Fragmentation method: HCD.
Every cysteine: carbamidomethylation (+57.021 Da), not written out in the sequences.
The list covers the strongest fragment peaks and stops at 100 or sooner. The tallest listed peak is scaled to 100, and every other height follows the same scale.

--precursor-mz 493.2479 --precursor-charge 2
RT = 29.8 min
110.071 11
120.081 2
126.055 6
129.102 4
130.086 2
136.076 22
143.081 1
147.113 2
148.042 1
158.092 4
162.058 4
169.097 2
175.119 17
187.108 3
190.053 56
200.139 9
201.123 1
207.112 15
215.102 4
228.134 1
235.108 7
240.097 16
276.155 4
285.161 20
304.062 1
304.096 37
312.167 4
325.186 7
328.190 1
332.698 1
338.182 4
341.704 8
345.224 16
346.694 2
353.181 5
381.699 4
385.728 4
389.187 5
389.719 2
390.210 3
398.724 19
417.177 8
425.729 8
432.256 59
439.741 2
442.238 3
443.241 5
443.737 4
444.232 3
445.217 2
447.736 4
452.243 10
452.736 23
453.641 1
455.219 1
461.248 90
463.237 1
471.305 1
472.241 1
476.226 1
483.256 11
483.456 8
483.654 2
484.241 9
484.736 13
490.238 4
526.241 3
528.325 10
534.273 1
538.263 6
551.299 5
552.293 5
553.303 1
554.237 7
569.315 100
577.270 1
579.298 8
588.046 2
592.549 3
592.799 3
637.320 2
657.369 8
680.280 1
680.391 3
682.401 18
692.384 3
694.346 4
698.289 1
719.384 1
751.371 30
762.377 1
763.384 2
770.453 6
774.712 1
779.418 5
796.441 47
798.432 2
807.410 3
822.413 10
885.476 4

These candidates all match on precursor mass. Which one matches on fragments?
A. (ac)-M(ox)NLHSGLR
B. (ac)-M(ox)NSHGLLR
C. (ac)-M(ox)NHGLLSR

A; (ac)-M(ox)NLHSGLR. The number of matched b and y ions is 14 for A, 8 for B and 7 for C.

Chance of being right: 0.99
Interpreted peaks: 110.07 immonium H | 158.09 y_1-NH3+ | 162.06 a_1+ | 175.12 y_1+ | 190.05 b_1+ | 200.14 NL-CO internal | 228.13 NL internal | 240.10 b_2-CH4SO+ | 276.16 y_5-H2O++ | 285.16 y_5++ | 304.10 b_2+ | 332.70 y_6-H2O++ | 338.18 LHS internal | 341.70 y_6++ | 345.22 y_3+ | 353.18 b_3-CH4SO+ | 389.19 a_3+ | 389.72 y_7-H2O++ | 390.21 y_7-NH3++ | 398.72 y_7++ | 417.18 b_3+ | 432.26 y_4+ | 461.25 p-CH4SO++ | 484.24 p-H2O++ | 484.74 p-NH3++ | 490.24 b_4-CH4SO+ | 526.24 a_4+ | 551.30 y_5-H2O+ | 552.29 y_5-NH3+ | 554.24 b_4+ | 569.32 y_5+ | 577.27 b_5-CH4SO+ | 680.28 b_6-H2O+ | 682.40 y_6+ | 698.29 b_6+ | 779.42 y_7-NH3+ | 796.44 y_7+